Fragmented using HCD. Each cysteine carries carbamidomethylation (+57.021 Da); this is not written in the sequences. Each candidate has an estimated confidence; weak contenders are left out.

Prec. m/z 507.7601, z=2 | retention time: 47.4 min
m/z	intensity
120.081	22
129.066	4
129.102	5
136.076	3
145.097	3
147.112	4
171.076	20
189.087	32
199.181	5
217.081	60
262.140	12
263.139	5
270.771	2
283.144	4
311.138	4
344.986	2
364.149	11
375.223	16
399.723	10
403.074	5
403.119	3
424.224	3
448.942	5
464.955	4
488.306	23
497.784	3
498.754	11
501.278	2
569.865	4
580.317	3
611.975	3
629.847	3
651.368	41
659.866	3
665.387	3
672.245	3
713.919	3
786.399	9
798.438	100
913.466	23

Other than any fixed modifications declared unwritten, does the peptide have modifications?
No reportable modification.

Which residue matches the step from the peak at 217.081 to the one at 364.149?
Gap: 147.068 | Match: phenylalanine (F) | Residue mass: 147.068

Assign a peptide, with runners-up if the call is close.
TDFYILDK (almost certain)

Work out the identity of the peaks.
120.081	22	imm. F
129.066	4	unknown
129.102	5	y_1-H2O
136.076	3	imm. Y
145.097	3	unknown
147.112	4	y_1
171.076	20	unknown
189.087	32	a_2
199.181	5	unknown
217.081	60	b_2
262.140	12	y_2
263.139	5	unknown
270.771	2	unknown
283.144	4	internal FY-CO
311.138	4	internal FY
344.986	2	unknown
364.149	11	b_3
375.223	16	y_3
399.723	10	y_6++
403.074	5	unknown
403.119	3	unknown
424.224	3	internal FYI
448.942	5	unknown
464.955	4	unknown
488.306	23	y_4
497.784	3	unknown
498.754	11	parent-H2O++
501.278	2	unknown
569.865	4	unknown
580.317	3	unknown
611.975	3	unknown
629.847	3	unknown
651.368	41	y_5
659.866	3	unknown
665.387	3	unknown
672.245	3	unknown
713.919	3	unknown
786.399	9	unknown
798.438	100	y_6
913.466	23	y_7

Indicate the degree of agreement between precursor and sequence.
The m/z should be 507.7608 in theory, so the error is -1.3 ppm.

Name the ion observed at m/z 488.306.
The peak at m/z 488.306 is assigned to y_4, which represents the last 4 residues (ILDK), charge 1+.